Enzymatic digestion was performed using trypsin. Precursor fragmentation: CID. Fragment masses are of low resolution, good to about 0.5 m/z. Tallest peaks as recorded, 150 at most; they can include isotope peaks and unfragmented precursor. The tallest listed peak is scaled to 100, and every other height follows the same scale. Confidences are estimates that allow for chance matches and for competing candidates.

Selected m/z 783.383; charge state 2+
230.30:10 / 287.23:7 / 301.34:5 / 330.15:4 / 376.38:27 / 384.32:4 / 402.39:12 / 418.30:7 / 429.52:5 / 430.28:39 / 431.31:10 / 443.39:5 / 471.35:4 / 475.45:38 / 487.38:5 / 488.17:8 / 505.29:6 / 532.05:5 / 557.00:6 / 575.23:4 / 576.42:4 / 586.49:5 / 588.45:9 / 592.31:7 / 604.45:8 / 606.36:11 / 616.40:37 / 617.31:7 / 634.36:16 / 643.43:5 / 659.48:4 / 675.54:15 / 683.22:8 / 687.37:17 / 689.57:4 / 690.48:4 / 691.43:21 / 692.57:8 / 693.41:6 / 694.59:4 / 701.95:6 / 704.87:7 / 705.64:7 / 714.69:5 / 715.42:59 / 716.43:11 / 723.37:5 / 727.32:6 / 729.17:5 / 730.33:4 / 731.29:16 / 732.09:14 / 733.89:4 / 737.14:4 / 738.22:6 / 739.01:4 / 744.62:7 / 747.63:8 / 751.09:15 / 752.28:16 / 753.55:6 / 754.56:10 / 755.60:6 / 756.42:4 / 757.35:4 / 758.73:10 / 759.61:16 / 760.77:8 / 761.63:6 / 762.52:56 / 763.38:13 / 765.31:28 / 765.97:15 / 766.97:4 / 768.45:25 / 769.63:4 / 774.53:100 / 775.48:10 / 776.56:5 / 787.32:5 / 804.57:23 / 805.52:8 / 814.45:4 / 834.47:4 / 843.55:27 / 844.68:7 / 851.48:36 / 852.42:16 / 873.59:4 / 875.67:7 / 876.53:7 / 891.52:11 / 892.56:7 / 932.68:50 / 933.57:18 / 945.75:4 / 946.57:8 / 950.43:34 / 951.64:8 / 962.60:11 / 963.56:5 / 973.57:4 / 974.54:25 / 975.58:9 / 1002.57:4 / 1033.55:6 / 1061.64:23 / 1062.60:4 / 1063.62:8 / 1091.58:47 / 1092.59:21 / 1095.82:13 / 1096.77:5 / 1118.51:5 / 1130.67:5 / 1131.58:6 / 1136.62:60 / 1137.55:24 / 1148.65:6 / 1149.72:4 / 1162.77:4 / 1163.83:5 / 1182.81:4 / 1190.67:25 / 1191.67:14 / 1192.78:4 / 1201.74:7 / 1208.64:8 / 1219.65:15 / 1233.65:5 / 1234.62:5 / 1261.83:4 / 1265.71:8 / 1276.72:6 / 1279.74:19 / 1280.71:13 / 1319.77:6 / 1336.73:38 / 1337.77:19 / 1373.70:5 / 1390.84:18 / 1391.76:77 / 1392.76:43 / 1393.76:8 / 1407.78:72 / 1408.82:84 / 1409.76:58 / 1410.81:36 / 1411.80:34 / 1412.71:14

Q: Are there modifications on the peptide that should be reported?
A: Modified: yes (acetylation on the N-terminus and a TMT 6/10/11-plex tag on K12).

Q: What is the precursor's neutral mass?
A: With 1.00728 as the proton mass, (m/z − 1.00728) × 2 = 1564.751 Da.

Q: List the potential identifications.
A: [Acetyl]-MTTETGPDSEVK[TMT6plex]
Posterior probability: 0.98
Lower-ranked matches: none found

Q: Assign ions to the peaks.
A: {"376.38": "y1", "475.45": "y2", "487.38": "b4-H2O", "505.29": "b4", "586.49": "y3-H2O", "604.45": "y3", "606.36": "b5", "691.43": "y4", "692.57": "y4 iso1", "774.53": "precursor-H2O++", "962.60": "b9", "963.56": "b9 iso1", "1061.64": "y8", "1062.60": "y8 iso1", "1091.58": "b10", "1092.59": "b10 iso1", "1190.67": "y9", "1191.67": "y9 iso1", "1392.76": "y11", "1393.76": "y11 iso1"}

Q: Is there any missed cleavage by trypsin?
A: Count: 0.

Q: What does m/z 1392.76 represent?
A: The signal at m/z 1392.76 corresponds to y11, namely the last 11 residues (TTETGPDSEVK), charge 1+.

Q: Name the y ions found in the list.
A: y1, y2, y3, y4, y8, y9 and y11.

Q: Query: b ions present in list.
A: b4, b5, b9 and b10.